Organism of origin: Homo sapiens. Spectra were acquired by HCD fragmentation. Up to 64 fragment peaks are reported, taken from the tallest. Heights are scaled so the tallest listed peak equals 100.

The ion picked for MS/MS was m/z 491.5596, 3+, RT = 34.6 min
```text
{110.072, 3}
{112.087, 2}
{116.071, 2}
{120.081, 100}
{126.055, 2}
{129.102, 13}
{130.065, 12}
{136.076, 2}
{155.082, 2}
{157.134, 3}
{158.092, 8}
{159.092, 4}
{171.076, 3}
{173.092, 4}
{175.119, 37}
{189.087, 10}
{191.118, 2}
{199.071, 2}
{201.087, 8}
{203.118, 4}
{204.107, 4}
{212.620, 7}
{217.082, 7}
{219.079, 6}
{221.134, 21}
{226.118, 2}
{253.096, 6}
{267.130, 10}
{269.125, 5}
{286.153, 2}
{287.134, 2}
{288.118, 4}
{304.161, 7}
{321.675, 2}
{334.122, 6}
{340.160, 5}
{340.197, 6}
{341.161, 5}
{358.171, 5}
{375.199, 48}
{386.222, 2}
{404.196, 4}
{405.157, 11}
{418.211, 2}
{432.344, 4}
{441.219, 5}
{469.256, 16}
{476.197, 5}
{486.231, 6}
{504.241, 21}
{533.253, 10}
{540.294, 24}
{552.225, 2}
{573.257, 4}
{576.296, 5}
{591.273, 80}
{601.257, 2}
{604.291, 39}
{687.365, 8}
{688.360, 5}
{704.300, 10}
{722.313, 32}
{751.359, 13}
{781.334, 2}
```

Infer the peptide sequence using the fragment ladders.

The precursor at m/z 491.5596, charge 3+, has a neutral mass of 1471.657 Da.

The y series is read from the C-terminus and starts from water plus a proton (19.018):
y1 175.119: +156.101 = R
y2 304.161: +129.042 = E
y3 375.199: +71.038 = A
y4 504.241: +129.042 = E
y5 591.273: +87.032 = S
y6 722.313: +131.040 = M
From the last y ion to the whole peptide (MH+): 750.35 = unidentified residues

Take a proton (1.007) as the start and read the b series from the N-terminus:
b(n) 386.222: +385.215 = unidentified residues
b(n) 533.253: +147.031 = M(+15.99)
b(n) 604.291: +71.038 = A
b(n) 751.359: +147.068 = F

Putting the steps together: <gap 385.215>M(ox)AFMSEAER. This is not a full sequence.

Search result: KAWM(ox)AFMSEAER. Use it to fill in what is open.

- KAW: calculated 385.211, observed 385.215
Calculated mass 1471.659 Da; observed 1471.657 Da.

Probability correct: 0.99
Annotated peaks: 175.119 is y1, 304.161 is y2, 375.199 is y3, 504.241 is y4, 591.273 is y5, 722.313 is y6, 386.222 is b3, 533.253 is b4, 267.130 is b4^2+, 604.291 is b5, 751.359 is b6, 158.092 is y1-17, 286.153 is y2-18, 287.134 is y2-17, 358.171 is y3-17, 486.231 is y4-18, 573.257 is y5-18, 704.300 is y6-18, 469.256 is b4-64, 540.294 is b5-64, 687.365 is b6-64, 576.296 is a5, 173.092 is internal EA-28, 189.087 is internal SE-28, 199.071 is internal SE-18, 201.087 is internal EA, 217.082 is internal SE, 219.079 is internal M(ox)A, 288.118 is internal SEA, 334.122 is internal WM(ox), 405.157 is internal AWM(ox), 476.197 is internal AWM(ox)A, 552.225 is internal WM(ox)AF, 112.087 is imm(R-17), 120.081 is imm(F), 159.092 is imm(W)